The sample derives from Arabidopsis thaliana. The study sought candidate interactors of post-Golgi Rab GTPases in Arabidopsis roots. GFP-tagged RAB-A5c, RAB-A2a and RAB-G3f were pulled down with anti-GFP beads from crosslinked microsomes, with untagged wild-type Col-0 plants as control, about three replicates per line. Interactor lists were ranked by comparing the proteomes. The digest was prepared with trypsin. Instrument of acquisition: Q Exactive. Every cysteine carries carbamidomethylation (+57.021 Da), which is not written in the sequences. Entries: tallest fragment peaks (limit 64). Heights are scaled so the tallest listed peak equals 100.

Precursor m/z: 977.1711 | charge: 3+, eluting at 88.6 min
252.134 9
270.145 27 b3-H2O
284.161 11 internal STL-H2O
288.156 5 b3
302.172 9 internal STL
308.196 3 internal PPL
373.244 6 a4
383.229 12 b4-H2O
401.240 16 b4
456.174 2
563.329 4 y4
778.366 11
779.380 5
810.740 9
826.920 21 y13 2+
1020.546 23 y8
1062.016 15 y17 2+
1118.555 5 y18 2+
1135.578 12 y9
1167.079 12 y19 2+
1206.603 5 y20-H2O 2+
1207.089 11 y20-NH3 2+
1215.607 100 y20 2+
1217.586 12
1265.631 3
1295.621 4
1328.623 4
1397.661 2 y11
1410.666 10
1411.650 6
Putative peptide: VSTLVPPLPEEDVRFDDQLSEQLFR
Confidence: fairly confident, 90%
Also possible: -
PTMs: none | Chemical formula: C131H205N33O43 | Cleavages seen: 11 of 24